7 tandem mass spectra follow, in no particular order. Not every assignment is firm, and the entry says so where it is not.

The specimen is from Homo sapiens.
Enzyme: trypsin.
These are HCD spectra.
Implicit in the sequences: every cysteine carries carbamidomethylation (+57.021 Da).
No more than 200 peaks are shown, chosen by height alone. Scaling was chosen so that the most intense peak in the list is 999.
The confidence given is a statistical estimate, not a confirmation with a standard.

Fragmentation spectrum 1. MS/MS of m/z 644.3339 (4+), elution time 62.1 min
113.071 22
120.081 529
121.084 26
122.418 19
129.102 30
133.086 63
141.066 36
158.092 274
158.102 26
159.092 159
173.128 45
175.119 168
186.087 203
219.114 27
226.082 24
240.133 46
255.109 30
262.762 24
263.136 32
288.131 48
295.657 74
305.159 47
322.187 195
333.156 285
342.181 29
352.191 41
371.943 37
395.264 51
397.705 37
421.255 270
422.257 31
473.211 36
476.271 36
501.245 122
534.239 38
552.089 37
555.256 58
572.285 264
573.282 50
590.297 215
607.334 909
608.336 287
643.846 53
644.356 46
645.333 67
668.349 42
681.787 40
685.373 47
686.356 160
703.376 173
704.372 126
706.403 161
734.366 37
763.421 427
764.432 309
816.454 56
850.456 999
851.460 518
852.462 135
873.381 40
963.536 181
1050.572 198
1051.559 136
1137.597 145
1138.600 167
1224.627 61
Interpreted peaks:
175.119  y1
322.187  y2
421.255  y3
607.334  y4
706.403  y5
763.421  y6
850.456  y7
1050.572  y9
1137.597  y10
1224.627  y11
186.087  b2
333.156  b3
590.297  b6
703.376  b7
816.454  b8
963.536  b9
295.657  y4-17^2
473.211  b5-18
572.285  b6-18
686.356  b7-17
158.092  a2
305.159  a3
219.114  int(AF)
120.081  imm F
159.092  imm W
121.084  imm F 13C
422.257  y3 13C
608.336  y4 13C
851.460  y7 13C
852.462  y7 13C2
1138.600  y10 13C
Candidate sequences: {"NAFASVILFGTNNSSSISGVWVFR picked at isotope +1": "good"}
Residues whose order the peaks leave open: N1-A2, A4-V6, G10-N13, S16-I17

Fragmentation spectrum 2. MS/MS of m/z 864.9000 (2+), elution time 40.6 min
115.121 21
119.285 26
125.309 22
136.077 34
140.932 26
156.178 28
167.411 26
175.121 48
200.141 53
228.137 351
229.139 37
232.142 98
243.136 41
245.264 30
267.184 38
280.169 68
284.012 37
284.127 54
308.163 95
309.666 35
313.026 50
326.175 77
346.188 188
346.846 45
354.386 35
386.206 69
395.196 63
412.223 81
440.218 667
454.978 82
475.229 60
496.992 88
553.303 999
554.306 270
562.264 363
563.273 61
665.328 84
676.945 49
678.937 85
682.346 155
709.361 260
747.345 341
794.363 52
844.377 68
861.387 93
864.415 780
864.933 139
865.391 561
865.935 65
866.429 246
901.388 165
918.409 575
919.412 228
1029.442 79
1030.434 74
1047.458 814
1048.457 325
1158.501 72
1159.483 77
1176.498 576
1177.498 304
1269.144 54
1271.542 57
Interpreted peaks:
175.121  y1
232.142  y2
346.188  y3
475.229  y4
562.264  y5
747.345  y7
861.387  y8
918.409  y9
1047.458  y10
1176.498  y11
326.175  b3
440.218  b4
553.303  b5
682.346  b6
901.388  y9-17
1029.442  y10-18
1158.501  y11-18
1159.483  y11-17
308.163  b3-18
665.328  b6-17
794.363  b7-17
412.223  a4
200.141  int(LN-28)
228.137  int(LN)
243.136  int(LE)
229.139  int(LN) 13C
554.306  b5 13C
563.273  y5 13C
919.412  y9 13C
1048.457  y10 13C
1177.498  y11 13C
Candidate sequences: {"[-17.0265]-QTLNLEEGNGQSENGR": "firm"}
Residues whose order the peaks leave open: Q1-L3, G10-Q11

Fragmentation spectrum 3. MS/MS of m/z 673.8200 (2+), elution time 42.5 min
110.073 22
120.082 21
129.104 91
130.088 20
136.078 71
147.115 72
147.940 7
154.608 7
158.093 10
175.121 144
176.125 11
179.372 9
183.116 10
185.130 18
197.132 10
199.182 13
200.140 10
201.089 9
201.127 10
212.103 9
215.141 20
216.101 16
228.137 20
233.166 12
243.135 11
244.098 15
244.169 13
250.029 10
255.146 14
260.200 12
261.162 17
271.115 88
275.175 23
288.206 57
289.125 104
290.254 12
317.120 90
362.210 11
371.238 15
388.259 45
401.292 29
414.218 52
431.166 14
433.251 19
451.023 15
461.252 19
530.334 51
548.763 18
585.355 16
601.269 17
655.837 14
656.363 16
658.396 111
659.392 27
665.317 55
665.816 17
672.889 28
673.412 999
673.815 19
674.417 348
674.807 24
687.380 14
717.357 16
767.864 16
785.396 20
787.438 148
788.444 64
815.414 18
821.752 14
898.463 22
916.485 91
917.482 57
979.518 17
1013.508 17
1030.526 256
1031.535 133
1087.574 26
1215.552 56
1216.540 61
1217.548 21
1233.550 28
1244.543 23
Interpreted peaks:
175.121  y1
288.206  y2
401.292  y3
530.334  y4
658.396  y5
787.438  y6
916.485  y7
1030.526  y8
158.093  y1-17
898.463  y7-18
1013.508  y8-17
129.104  a1
665.317  precursor-17^2
215.141  int(EL-28)
243.135  int(EL)
176.125  y1 13C
665.816  precursor-17^2 13C
788.444  y6 13C
917.482  y7 13C
1031.535  y8 13C
Candidate sequences: {"[+43.0058]-LCNEEQELLR": "good"}
Residues whose order the peaks leave open: L1-C2

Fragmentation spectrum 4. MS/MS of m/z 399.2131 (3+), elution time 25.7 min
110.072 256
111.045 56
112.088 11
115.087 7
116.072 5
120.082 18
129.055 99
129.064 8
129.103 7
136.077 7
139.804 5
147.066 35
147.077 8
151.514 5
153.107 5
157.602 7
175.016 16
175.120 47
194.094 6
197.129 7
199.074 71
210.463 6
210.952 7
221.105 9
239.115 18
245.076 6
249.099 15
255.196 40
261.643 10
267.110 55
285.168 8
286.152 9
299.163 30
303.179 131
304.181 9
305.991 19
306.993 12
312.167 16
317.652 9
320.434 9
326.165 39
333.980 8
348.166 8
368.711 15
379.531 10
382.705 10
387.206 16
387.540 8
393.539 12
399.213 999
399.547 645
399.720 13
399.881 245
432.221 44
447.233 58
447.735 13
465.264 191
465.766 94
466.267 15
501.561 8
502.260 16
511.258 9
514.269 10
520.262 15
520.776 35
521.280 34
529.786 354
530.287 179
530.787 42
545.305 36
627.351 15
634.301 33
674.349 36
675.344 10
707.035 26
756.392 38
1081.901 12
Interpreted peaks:
175.120  y1
303.179  y2
432.221  y3
545.305  y4
674.349  y5
465.264  y7^2
529.786  y8^2
267.110  b2
261.643  b4^2
326.165  b5^2
382.705  b6^2
447.233  b7^2
511.258  b8^2
285.168  y2-18
286.152  y2-17
520.776  y8-18^2
249.099  b2-18
348.166  b3-18
634.301  b5-17
317.652  b5-17^2
239.115  a2
393.539  precursor-17^3
399.213  precursor^3
110.072  imm H
112.088  imm R-17
304.181  y2 13C
399.547  precursor^3 13C
399.881  precursor^3 13C2
447.735  b7^2 13C
465.766  y7^2 13C
466.267  y7^2 13C2
521.280  y8-18^2 13C
530.287  y8^2 13C
530.787  y8^2 13C2
Candidate sequences: {"HEVREIEQR": "firm"}
Residues whose order the peaks leave open: V3-R4

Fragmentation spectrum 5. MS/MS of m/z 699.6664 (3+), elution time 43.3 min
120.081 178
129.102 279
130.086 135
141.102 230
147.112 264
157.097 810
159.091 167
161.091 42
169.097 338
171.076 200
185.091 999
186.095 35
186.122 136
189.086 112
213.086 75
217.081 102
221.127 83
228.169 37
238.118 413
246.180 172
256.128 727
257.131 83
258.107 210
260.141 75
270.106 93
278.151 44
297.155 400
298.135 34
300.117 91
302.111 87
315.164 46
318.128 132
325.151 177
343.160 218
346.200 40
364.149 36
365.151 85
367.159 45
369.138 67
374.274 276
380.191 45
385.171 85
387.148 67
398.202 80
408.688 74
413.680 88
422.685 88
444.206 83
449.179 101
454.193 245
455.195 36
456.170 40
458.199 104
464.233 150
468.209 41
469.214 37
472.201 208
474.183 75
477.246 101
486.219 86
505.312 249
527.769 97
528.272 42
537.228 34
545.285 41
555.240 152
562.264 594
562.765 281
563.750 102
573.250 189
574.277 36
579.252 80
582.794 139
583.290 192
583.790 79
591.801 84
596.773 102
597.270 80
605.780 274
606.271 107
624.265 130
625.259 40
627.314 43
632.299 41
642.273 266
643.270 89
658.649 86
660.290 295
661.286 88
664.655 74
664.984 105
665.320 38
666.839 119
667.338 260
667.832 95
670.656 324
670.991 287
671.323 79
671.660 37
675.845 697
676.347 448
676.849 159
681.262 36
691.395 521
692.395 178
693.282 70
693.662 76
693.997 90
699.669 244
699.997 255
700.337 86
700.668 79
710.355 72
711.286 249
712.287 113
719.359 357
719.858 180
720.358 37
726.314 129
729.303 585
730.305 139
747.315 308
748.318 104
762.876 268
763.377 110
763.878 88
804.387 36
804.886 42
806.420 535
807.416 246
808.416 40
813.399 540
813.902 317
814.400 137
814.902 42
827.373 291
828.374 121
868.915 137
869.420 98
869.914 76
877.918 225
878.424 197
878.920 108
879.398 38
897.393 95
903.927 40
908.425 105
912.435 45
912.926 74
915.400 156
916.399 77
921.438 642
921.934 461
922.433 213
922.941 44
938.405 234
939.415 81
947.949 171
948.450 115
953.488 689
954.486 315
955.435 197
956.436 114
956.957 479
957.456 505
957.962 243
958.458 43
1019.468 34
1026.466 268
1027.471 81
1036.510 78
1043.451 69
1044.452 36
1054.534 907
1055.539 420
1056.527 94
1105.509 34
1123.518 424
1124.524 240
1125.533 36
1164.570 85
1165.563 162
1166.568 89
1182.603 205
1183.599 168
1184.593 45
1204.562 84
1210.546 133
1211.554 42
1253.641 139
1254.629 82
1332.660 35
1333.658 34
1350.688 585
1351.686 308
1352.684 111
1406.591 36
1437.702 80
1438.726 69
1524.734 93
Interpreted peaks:
147.112  y1
246.180  y2
374.274  y3
505.312  y4
691.395  y5
346.200  y5^2
806.420  y6
953.488  y7
477.246  y7^2
1054.534  y8
527.769  y8^2
1182.603  y9
591.801  y9^2
1253.641  y10
627.314  y10^2
1350.688  y11
675.845  y11^2
1437.702  y12
719.359  y12^2
1524.734  y13
762.876  y13^2
813.399  y14^2
877.918  y15^2
921.438  y16^2
956.957  y17^2
670.656  y18^3
185.091  b2
256.128  b3
343.160  b4
472.201  b5
573.250  b6
660.290  b7
747.315  b8
915.400  b10
1043.451  b11
1406.591  b14
129.102  y1-18
130.086  y1-17
228.169  y2-18
1164.570  y9-18
1165.563  y9-17
582.794  y9-18^2
583.290  y9-17^2
1332.660  y11-18
666.839  y11-18^2
667.338  y11-17^2
710.355  y12-18^2
804.387  y14-18^2
804.886  y14-17^2
868.915  y15-18^2
912.435  y16-18^2
912.926  y16-17^2
947.949  y17-18^2
238.118  b3-18
325.151  b4-18
454.193  b5-18
555.240  b6-18
642.273  b7-18
729.303  b8-18
897.393  b10-18
157.097  a2
315.164  a4
444.206  a5
693.662  precursor-18^3
699.669  precursor^3
141.102  int(PA-28)
161.091  int(TS-28)
169.097  int(PA)
171.076  int(TS-18)
189.086  int(TS)
217.081  int(SE)
260.141  int(MK)
297.155  int(PAQ)
302.111  int(DW)
318.128  int(WM)
364.149  int(TFD)
385.171  int(PASE)
398.202  int(PAQT)
449.179  int(FDW)
486.219  int(PASET)
545.285  int(WMKV)
120.081  imm F
159.091  imm W
186.095  b2 13C
257.131  b3 13C
455.195  b5-18 13C
528.272  y8^2 13C
583.790  y9-17^2 13C
643.270  b7-18 13C
670.991  y18^3 13C
671.323  y18^3 13C2
671.660  y18^3 13C3
676.347  y11^2 13C
676.849  y11^2 13C2
692.395  y5 13C
693.997  precursor-18^3 13C
699.997  precursor^3 13C
700.337  precursor^3 13C2
700.668  precursor^3 13C3
719.858  y12^2 13C
720.358  y12^2 13C2
730.305  b8-18 13C
748.318  b8 13C
763.377  y13^2 13C
763.878  y13^2 13C2
807.416  y6 13C
808.416  y6 13C2
813.902  y14^2 13C
814.400  y14^2 13C2
814.902  y14^2 13C3
869.420  y15-18^2 13C
869.914  y15-18^2 13C2
878.424  y15^2 13C
878.920  y15^2 13C2
916.399  b10 13C
921.934  y16^2 13C
922.433  y16^2 13C2
922.941  y16^2 13C3
948.450  y17-18^2 13C
954.486  y7 13C
957.456  y17^2 13C
957.962  y17^2 13C2
958.458  y17^2 13C3
1044.452  b11 13C
1055.539  y8 13C
1166.568  y9-17 13C
1183.599  y9 13C
1184.593  y9 13C2
1333.658  y11-18 13C
1351.686  y11 13C
1352.684  y11 13C2
Candidate sequences: {"SPASETSSPAQTFDWMKVK": "fair", "PSASETSSPAQTFDWMKVK": "speculative"}
The peaks leave doubt about the order of one residue pair.

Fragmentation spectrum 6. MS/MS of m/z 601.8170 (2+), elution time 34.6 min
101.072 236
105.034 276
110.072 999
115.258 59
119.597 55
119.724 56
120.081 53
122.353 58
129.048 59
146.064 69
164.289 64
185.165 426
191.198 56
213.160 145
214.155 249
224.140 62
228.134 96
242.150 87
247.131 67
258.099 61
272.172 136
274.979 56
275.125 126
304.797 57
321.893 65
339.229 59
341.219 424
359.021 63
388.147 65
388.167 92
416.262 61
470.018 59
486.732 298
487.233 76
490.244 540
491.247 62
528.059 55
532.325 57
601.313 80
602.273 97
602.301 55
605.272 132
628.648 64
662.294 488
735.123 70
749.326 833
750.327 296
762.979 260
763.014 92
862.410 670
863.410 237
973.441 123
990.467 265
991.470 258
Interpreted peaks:
272.172  y2
490.244  y4
605.272  y5
662.294  y6
749.326  y7
862.410  y8
990.467  y9
213.160  b2
341.219  b3
973.441  y9-17
486.732  y9-18^2
185.165  a2
214.155  int(QI-28)
228.134  int(VQ)
242.150  int(QI)
101.072  imm Q
487.233  y9-18^2 13C
491.247  y4 13C
750.327  y7 13C
863.410  y8 13C
991.470  y9 13C
Candidate sequences: {"IVQISGN[+0.9840]SMPR": "firm"}
Residues whose order the peaks leave open: I1-V2, S8-M9, P10-R11

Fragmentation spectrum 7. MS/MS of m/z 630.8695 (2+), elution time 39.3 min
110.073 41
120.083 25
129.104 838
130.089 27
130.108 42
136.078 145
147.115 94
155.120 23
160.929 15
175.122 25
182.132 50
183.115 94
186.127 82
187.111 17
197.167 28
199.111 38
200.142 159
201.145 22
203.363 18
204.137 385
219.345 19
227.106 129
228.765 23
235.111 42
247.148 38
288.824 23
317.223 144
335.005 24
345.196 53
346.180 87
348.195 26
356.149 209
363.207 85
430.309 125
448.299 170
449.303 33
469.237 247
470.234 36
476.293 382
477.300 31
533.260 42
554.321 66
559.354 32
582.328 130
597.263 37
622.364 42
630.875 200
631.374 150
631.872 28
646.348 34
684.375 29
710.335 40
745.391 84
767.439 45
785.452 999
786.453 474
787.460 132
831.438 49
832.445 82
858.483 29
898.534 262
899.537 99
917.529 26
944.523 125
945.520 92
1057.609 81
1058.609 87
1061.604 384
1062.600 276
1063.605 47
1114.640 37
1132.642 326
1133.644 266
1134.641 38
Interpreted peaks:
147.115  y1
204.137  y2
317.223  y3
430.309  y4
559.354  y5
785.452  y7
898.534  y8
1061.604  y9
1132.642  y10
200.142  b2
363.207  b3
476.293  b4
831.438  b7
944.523  b8
1057.609  b9
1114.640  b10
129.104  y1-18
130.089  y1-17
186.127  y2-18
187.111  y2-17
767.439  y7-18
182.132  b2-18
183.115  b2-17
345.196  b3-18
346.180  b3-17
448.299  a4
622.364  precursor-17^2
630.875  precursor^2
199.111  int(PQ[+0.9840]-28)
227.106  int(PQ[+0.9840])
235.111  int(AY)
348.195  int(AYL)
356.149  int(PQ[+0.9840]E)
469.237  int(LPQ[+0.9840]E)
136.078  imm Y
130.108  y1-18 13C
201.145  b2 13C
449.303  a4 13C
477.300  b4 13C
631.374  precursor^2 13C
631.872  precursor^2 13C2
786.453  y7 13C
787.460  y7 13C2
899.537  y8 13C
945.520  b8 13C
1058.609  b9 13C
1062.600  y9 13C
1063.605  y9 13C2
1133.644  y10 13C
1134.641  y10 13C2
Candidate sequences: {"KAYLPQ[+0.9840]ELLGK": "firm"}
Residues whose order the peaks leave open: P5-Q6